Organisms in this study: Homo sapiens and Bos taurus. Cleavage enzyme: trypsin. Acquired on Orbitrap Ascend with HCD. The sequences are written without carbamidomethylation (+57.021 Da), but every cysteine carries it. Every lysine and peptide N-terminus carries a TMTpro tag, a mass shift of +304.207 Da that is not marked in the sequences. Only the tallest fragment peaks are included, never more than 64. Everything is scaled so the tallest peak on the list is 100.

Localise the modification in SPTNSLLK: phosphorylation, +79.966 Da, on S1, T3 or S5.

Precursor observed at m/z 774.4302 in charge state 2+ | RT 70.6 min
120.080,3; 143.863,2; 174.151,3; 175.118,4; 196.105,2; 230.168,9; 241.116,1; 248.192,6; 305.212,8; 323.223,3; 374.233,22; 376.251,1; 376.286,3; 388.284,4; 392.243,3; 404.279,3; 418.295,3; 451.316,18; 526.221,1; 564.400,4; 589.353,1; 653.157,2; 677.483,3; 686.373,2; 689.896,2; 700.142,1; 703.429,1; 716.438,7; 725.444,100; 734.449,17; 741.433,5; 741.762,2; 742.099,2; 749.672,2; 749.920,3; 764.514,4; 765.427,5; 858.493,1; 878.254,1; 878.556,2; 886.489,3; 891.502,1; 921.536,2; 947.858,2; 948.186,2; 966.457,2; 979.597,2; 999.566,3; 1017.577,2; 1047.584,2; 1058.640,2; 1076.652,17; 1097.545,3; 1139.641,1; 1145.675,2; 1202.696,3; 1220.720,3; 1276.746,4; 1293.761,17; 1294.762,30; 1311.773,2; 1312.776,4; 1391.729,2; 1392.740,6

S1 bears the modification, and the peptide is S(+79.97)PTNSLLK. Localization to S1 is in line with y6 at 979.597 and y7 at 1076.652; localization to T3 is not. Checked against y4 at 764.514, y5 at 878.556 and y7 at 1076.652: S1 fits, no fit for S5.

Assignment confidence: 0.99
Peak labels:
- y1, 451.316
- y2, 564.400
- y3, 677.483
- y4, 764.514
- y5, 878.556
- y6, 979.597
- y7, 1076.652
- b7, 1097.545
- y7-H2O, 1058.640
- b4-H3PO4, 686.373
- b6-H3PO4, 886.489
- b6-H2O, 966.457
- b7-H3PO4, 999.566
- parent-H3PO4 2+, 725.444
- parent-H2O 2+, 765.427
- whole tag, 305.212